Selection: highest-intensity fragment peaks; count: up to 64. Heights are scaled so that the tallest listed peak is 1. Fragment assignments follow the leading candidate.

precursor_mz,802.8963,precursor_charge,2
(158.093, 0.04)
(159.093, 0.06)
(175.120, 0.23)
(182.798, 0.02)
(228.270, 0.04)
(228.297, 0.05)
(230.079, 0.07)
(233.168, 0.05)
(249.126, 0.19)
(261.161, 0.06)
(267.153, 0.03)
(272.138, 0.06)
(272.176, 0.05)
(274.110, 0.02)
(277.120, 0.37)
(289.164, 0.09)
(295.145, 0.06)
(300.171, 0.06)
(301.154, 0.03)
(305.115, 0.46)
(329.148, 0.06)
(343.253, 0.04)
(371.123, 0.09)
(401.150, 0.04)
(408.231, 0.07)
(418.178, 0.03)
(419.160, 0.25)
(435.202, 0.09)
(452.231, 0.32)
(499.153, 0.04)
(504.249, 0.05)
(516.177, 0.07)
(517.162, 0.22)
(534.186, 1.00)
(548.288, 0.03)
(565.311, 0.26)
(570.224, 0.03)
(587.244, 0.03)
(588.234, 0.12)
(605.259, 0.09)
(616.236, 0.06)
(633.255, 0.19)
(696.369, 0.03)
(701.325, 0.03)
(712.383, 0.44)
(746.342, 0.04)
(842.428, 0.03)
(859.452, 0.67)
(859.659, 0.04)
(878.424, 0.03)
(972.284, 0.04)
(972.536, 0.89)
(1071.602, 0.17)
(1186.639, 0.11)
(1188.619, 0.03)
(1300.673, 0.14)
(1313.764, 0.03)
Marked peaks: 175.12 = y1 | 289.16 = y2 | 452.23 = y3 | 565.31 = y4 | 712.38 = y5 | 859.45 = y6 | 972.54 = y7 | 1071.60 = y8 | 1186.64 = y9 | 1300.67 = y10 | 305.12 = b2 | 419.16 = b3 | 534.19 = b4 | 633.26 = b5 | 746.34 = b6 | 158.09 = y1-NH3 | 272.14 = y2-NH3 | 435.20 = y3-NH3 | 548.29 = y4-NH3 | 842.43 = y6-NH3 | 401.15 = b3-H2O | 516.18 = b4-H2O | 517.16 = b4-NH3 | 277.12 = a2 | 605.26 = a5 | 230.08 = int. DN | 233.17 = int. LF-CO | 261.16 = int. LF | 267.15 = int. FF-CO | 295.15 = int. FF | 329.15 = int. NDV | 408.23 = int. LFF
Proposed peptides:
1) (+26)-YDNDVLFFIYNR, moderate, 80%
Measured neutral mass: 1603.778 Da

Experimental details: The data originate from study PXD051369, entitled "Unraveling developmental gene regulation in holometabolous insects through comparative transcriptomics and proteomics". Species: Bombyx mori. Sample details: material: whole animal; time: egg, freshly laid (white); stage: egg. The proteins underwent trypsin digestion. MS2 spectra: HCD, acquired on Orbitrap Exploris 480.